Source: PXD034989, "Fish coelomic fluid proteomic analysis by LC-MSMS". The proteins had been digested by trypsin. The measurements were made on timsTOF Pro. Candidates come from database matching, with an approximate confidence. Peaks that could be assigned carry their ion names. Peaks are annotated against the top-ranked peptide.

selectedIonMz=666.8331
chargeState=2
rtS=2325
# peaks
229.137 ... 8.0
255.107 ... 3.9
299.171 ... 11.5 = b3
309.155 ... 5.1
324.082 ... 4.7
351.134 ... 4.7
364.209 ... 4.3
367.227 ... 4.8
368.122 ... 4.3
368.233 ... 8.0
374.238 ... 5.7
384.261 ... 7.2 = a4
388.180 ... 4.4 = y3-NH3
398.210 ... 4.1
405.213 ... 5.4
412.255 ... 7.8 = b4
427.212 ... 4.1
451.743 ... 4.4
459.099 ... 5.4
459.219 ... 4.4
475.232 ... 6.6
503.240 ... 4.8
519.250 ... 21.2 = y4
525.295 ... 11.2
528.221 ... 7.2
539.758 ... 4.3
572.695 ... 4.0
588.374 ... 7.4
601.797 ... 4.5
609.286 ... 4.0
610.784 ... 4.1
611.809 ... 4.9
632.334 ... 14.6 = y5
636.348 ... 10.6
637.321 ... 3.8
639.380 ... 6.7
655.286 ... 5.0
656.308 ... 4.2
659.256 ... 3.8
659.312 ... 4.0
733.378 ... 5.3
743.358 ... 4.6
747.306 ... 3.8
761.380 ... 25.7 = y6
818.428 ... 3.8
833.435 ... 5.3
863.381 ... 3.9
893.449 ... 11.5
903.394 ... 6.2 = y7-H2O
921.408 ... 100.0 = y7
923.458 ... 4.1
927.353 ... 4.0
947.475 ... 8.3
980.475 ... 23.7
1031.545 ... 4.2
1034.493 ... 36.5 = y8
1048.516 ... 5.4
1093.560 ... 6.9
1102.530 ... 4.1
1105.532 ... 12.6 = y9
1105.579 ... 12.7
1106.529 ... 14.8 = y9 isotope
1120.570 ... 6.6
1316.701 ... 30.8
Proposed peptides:
#1 LNAIC[+57.0215]EINTER | very strong
Calculated mass: 1331.6503 Da | Mass error: +1.0 ppm | Explained intensity: 44% | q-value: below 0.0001 | Precursor neutral mass: 1331.652 Da | Residues the ladder does not order: L1-N2, N8-R11